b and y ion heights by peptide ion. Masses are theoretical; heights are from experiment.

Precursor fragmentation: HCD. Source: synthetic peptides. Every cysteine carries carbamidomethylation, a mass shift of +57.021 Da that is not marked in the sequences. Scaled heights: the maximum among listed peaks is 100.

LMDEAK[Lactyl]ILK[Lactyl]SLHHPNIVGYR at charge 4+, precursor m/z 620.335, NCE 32
175.119:63 y1
245.132:19 b2
338.182:17 y2
395.204:10 y3
409.730:7 y7++
546.789:4 y9++
573.662:15 y14+++
603.331:16 y10++
637.339:5 b10++
640.367:15 y15+++
646.847:20 y11++
707.060:6 y17+++
745.402:11 y18+++
746.905:85 y12++
760.355:9 b6
789.083:19 y19+++
803.447:48 y13++
818.452:56 y7
859.989:100 y14++
873.439:16 b7
955.511:20 y8
960.047:42 y15++
995.565:5 y16++
1292.686:14 y11

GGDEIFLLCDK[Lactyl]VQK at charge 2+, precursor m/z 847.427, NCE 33
147.113:100 y1
230.077:54 b3
275.171:21 y2
359.120:49 b4
472.204:54 b5
660.811:46 b11++
732.356:28 b7

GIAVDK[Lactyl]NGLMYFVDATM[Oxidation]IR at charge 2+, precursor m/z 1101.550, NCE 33
171.113:38 b2
175.119:100 y1
242.150:32 b3
341.218:34 b4
456.245:63 b5
940.510:40 b9
1071.550:35 b10
1381.682:29 b12
1546.739:34 y13

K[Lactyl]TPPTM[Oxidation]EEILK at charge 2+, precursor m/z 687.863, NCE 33
147.113:17 y1
260.197:13 y2
302.171:36 b2
373.281:3 y3
488.755:15 y8++
496.277:2 b4
537.281:100 y9++
879.449:5 y7
976.502:18 y8
1073.555:66 y9

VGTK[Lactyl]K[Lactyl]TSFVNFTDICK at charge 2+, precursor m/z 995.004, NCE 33
147.113:100 y1
157.097:53 b2
258.145:57 b3
458.261:81 b4
658.377:45 b5
759.425:23 b6
1206.636:27 b10

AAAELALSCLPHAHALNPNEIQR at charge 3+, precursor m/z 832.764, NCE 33
143.081:61 b2
175.119:42 y1
214.119:61 b3
343.161:46 b4
456.245:29 b5
527.282:20 b6
700.363:19 y12++
748.889:89 y13++
756.400:48 y6
870.443:34 y7
885.447:35 y15++
928.963:73 y16++
976.494:13 b19++
983.527:25 y8
985.505:74 y17++
1021.023:100 y18++
1054.564:41 y9
1077.565:68 y19++
1142.087:14 y20++
1177.605:9 y21++
1191.623:56 y10
1262.660:35 y11
1399.719:12 y12
1496.772:41 y13

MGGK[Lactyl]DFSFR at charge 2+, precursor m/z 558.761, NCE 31
175.119:21 y1
189.069:22 b2
246.091:7 b3
281.121:1 b5++
322.187:11 y2
398.171:1 b7++
409.219:23 y3
436.219:9 y6++
446.207:7 b4
464.730:4 y7++
493.241:6 y8++
556.288:41 y4
561.234:3 b5
671.315:82 y5
871.431:7 y6
928.452:34 y7
985.474:100 y8

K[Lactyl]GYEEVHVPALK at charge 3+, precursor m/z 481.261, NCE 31
147.113:81 y1
211.108:8 b3++
258.145:24 b2
260.197:36 y2
264.181:1 y5++
331.234:13 y3
332.711:33 y6++
340.150:13 b5++
382.245:21 y7++
421.208:11 b3
428.287:100 y4
446.766:5 y8++
458.214:53 b7++
507.748:24 b8++
511.287:16 y9++
527.355:34 y5
550.251:4 b4
556.275:12 b9++
591.793:27 b10++
592.819:17 y10++
621.330:39 y11++
648.335:8 b11++
664.414:32 y6
679.293:14 b5
763.482:11 y7
778.362:12 b6
892.525:7 y8
915.421:7 b7
1014.489:17 b8
1021.568:7 y9
1182.579:2 b10